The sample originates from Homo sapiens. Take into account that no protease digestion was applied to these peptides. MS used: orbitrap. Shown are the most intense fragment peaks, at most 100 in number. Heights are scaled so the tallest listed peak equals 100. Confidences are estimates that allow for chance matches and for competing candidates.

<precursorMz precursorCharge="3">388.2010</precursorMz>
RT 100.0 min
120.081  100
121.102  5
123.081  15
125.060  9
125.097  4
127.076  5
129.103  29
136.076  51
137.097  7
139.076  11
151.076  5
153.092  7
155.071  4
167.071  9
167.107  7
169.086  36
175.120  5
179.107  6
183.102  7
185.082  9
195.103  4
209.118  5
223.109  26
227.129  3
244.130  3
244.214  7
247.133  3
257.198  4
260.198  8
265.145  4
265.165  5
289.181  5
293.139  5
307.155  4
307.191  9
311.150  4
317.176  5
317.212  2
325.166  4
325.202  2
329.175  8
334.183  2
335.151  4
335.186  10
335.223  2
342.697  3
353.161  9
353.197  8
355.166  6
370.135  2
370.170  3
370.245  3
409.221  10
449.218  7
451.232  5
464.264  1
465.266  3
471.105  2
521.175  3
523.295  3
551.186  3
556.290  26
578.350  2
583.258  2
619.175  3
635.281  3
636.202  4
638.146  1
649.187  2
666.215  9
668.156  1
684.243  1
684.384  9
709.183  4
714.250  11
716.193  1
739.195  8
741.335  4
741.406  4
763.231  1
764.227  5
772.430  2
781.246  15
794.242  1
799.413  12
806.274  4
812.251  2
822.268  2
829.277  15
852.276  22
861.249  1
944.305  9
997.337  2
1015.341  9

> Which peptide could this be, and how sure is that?
SYLDKFFSR
Match probability: 0.99

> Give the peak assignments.
- imm(F), 120.081
- imm(Y), 136.076
- y1, 175.120
- a2, 223.109
- y5-NH3^2, 334.183
- y5^2, 342.697
- y3, 409.221
- b7^2, 451.232
- y4, 556.290
- y5, 684.384
- y6, 799.413

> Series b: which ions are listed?
b7.

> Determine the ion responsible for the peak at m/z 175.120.
m/z 175.120 is due to y1, that is, the last residue (R), charge 1+.

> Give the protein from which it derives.
Mitogen-activated protein kinase 6 (MAPK6, Q16659), residues 627 to 635.

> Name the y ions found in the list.
y1, y3, y4, y5 and y6.